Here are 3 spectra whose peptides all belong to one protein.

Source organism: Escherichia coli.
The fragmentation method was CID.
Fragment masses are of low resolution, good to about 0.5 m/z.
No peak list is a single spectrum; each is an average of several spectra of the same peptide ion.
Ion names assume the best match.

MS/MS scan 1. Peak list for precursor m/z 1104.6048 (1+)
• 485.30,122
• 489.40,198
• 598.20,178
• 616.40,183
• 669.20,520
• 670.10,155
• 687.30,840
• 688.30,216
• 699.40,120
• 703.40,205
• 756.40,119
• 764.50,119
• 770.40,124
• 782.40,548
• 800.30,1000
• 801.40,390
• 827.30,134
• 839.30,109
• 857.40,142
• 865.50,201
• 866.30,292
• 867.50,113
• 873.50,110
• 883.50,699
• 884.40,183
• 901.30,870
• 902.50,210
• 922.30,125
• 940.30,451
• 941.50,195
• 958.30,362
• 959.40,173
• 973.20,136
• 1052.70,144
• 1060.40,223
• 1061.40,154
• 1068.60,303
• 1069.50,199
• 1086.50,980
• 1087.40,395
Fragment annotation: 598.20: b5-H2O; 616.40: b5; 669.20: b6-H2O; 670.10: b6-H2O 13C; 687.30: b6; 688.30: b6 13C; 703.40: y7; 782.40: b7-H2O; 800.30: b7; 801.40: b7 13C; 866.30: y8; 873.50: a8; 883.50: b8-H2O; 884.40: b8-H2O 13C; 901.30: b8; 940.30: b9-H2O; 958.30: b9; 959.40: b9 13C; 1086.50: parent-H2O
Shortlist:
1) THYTLALTGK, probability 99%

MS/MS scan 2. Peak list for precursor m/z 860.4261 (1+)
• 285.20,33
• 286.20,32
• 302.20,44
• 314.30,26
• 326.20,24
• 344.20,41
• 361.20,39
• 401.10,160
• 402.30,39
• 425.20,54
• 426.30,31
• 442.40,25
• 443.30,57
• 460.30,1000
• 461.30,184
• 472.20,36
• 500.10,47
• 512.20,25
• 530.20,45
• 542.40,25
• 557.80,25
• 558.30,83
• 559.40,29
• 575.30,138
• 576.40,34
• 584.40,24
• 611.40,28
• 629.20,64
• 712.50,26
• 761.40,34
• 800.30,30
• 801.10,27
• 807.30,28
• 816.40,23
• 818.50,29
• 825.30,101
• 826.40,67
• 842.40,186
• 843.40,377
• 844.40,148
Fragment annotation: 401.10: b3; 402.30: b3 13C; 460.30: y4; 461.30: y4 13C; 558.30: y5-NH3; 559.40: y5-NH3 13C; 575.30: y5; 576.40: y5 13C; 842.40: parent-H2O; 843.40: parent-NH3
Shortlist:
1) VWDVEGR, probability 99%

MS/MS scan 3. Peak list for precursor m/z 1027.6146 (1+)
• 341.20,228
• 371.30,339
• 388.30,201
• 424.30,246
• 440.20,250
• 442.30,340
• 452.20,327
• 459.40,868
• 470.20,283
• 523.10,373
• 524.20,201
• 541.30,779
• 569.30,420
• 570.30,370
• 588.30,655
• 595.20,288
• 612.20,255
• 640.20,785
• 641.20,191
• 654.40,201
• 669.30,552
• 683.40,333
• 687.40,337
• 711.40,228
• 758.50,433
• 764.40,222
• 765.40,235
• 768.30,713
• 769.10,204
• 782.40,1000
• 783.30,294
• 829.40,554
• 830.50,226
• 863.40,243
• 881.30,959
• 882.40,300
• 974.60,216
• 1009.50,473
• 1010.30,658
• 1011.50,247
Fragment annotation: 341.20: b4; 371.30: y3-NH3; 388.30: y3; 440.20: b5; 442.30: y4-NH3; 459.40: y4; 541.30: a6; 569.30: b6; 588.30: y5; 612.20: a7; 640.20: b7; 641.20: b7 13C; 669.30: y6-H2O; 687.40: y6; 758.50: y7; 768.30: b8; 829.40: y8; 830.50: y8 13C; 863.40: b9-H2O; 881.30: b9; 882.40: b9 13C; 1009.50: parent-H2O
Shortlist:
1) VVAAVEAQLK, probability 99%

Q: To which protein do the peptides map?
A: 4-aminobutyrate aminotransferase GabT (gabT, P22256).

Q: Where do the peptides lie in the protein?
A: VWDVEGR (35-41), VVAAVEAQLK (62-71), THYTLALTGK (142-151).

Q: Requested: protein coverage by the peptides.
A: Out of 426 residues, 27; that is 6%.